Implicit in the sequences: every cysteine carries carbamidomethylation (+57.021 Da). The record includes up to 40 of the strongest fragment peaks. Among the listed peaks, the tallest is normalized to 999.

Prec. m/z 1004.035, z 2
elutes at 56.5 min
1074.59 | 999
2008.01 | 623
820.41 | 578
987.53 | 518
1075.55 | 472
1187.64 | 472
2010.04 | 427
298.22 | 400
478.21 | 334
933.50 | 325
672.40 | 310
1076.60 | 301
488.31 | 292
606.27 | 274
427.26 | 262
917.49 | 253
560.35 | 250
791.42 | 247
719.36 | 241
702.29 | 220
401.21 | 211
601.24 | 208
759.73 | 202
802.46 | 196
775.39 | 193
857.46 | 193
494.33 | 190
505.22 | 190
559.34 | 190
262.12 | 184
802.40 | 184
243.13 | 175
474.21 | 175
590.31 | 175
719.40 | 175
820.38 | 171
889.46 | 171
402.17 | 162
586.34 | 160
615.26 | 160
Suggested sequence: ALLEYETLSGEEIADILK
Posterior probability: 99%
Modifications: none
Formula: C90H147N19O32
Monoisotopic mass: 2006.0460 Da
Explained intensity: 42%
From protein: ATP-dependent zinc metalloprotease FtsH (ftsH, B8H444)
Location: 576-593
Protein's organism: Caulobacter vibrioides
Peak assignments:
488.31,y4
559.34,y5
987.53,y9
1074.59,y10
1187.64,y11
298.22,b3
427.26,b4
590.31,b5
719.36,b6
820.41,b7
933.50,b8
802.40,b7-18
243.13,internal LE

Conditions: Material from Caulobacter vibrioides NA1000 was analysed. Periplasmic/OM extraction with Zwittergent, FASP digestion with trypsin or trypsin/Glu-C, nanoElute C18 column, timsTOF Pro PASEF, Mascot search. Sample details: strain: NA1000; medium: PYE. The digesting enzyme was trypsin. Run on timsTOF Pro.